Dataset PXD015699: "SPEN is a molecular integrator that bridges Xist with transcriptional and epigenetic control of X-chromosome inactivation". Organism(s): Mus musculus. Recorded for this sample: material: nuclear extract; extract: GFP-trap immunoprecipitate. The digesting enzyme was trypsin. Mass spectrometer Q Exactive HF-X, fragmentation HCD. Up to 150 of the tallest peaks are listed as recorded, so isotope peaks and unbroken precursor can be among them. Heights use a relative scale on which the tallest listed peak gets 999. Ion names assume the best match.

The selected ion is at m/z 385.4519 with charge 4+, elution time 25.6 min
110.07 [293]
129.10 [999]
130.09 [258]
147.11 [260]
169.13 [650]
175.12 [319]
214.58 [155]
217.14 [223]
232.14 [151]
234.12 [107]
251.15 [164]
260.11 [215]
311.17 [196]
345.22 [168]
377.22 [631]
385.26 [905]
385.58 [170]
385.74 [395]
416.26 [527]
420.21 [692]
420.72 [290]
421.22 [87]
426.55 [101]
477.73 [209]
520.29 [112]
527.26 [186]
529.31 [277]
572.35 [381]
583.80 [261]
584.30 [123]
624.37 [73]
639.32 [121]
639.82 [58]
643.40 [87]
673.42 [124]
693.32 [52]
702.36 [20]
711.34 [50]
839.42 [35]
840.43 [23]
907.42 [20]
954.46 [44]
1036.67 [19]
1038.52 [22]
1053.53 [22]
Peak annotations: 147.11 (y_1), 702.36 (y_9), 839.42 (y_10), 420.21 (y_10++), 954.46 (y_11), 477.73 (y_11++), 1053.53 (y_12), 527.26 (y_12++), 583.80 (y_13++), 129.10 (y_1-H2O), 130.09 (y_1-NH3), 639.32 (y_14-NH3++), 217.14 (a_2), 110.07 (immonium H), 420.72 (y_10++ isotope), 421.22 (y_10++ 2nd isotope), 584.30 (y_13++ isotope), 639.82 (y_14-NH3++ isotope)
Suggested sequence: LMQLVDHRGGGGGGGK (confidence 90%)
Modified residues: none
Theoretical neutral mass: 1537.7783 Da
Error: +0.1 ppm
Intensity explained: 41%
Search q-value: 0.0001
Protein: RNA helicase (Ddx17, Q3U741)
Protein positions: 469-484
Organism: Mus musculus
Neutral mass: 1537.778 Da